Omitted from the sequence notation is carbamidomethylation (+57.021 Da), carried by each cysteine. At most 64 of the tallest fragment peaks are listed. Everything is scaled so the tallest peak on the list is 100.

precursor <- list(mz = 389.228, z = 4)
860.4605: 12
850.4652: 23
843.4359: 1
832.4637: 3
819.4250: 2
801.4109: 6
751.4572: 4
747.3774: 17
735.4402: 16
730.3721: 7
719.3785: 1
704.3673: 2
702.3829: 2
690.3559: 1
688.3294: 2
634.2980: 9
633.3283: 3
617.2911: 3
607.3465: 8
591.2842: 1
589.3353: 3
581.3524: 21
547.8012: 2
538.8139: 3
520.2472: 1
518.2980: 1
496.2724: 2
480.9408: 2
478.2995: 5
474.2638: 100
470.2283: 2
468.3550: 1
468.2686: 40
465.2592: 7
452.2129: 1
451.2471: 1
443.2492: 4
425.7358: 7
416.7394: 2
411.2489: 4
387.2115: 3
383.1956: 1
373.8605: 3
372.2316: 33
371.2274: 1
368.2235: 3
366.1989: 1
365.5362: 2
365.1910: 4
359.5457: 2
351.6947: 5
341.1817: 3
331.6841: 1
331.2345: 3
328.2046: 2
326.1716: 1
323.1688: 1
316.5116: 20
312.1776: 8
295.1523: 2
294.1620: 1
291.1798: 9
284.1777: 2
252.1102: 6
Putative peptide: IINHPEVGILGVHR (99%)
Elemental formula: C70H116N22O18; Matched intensity: 29%; Protein: Dihydrolipoamide acetyltransferase component of pyruvate dehydrogenase complex (MXAN_4217, Q1D4N1); Location: 347-360; Neutral mass: 1552.883 Da; Termini: one end was not made by the enzyme; Order not fixed by the main ion series: P5-E6, H13-R14
Matched peaks:
y8 3+: 284.1777
y5 2+: 291.1798
y2-NH3: 295.1523
y2: 312.1776
internal PEV: 326.1716
y10 3+: 359.5457
internal INH: 365.1910
internal PEVG: 383.1956
y3: 411.2489
y12 3+: 443.2492
y4: 468.2686
y13 3+: 480.9408
y10 2+: 538.8139
y5: 581.3524
y11 2+: 607.3465
b6: 704.3673
y7: 751.4572
a8: 832.4637
b8-NH3: 843.4359
b8: 860.4605

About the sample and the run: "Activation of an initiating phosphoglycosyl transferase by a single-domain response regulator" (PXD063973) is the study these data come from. This sample is of Myxococcus xanthus DK 1622 origin. Experimental condition: strain: DK1622 background; material: cells. enzyme=trypsin. Instrument: Orbitrap Exploris 480 (fragmentation by HCD).